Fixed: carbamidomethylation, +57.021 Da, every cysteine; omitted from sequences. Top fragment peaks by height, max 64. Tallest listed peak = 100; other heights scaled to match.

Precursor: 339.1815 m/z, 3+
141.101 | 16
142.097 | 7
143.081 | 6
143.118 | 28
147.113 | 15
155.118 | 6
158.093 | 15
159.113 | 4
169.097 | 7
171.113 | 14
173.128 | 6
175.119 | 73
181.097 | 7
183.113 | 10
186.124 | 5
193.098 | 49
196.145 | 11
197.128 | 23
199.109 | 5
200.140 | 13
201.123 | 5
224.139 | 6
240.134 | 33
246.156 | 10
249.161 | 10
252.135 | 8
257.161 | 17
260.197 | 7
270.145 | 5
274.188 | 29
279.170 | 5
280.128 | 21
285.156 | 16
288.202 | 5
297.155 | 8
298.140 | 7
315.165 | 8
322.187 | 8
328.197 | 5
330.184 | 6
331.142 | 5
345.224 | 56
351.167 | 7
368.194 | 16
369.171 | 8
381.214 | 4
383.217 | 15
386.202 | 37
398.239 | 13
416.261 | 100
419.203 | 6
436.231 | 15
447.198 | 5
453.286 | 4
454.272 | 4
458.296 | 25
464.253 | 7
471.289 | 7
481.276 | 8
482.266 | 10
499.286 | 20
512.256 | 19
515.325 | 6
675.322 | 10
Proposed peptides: {"NLLYEHAR": "99%"}
Modifications: none | Monoisotopic mass: 1014.5247 Da | Source protein: Serine--tRNA ligase, mitochondrial (Sars2, D3ZM09) | Protein's organism: Rattus norvegicus | Observed mass: 1014.523 Da | Order not shown by the fragments: N1-L3
Explained peaks:
ion	m/z
y1	175.119
y2	246.156
y3	383.217
y4	512.256
y5	675.322
y1-17	158.093
a2	200.140

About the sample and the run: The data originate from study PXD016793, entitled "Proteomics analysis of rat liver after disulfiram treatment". The sample originates from Rattus norvegicus. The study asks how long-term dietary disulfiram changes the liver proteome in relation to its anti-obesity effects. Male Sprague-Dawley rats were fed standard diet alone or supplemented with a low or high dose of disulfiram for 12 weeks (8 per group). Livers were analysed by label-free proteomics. Conditions of this sample: strain: Sprague-Dawley; material: liver; treatment: disulfiram; dose: 100 mg/kg body weight; medium: standard diet; time: 12 weeks. Protease for the digest: trypsin. Run on Q Exactive, fragmented with HCD.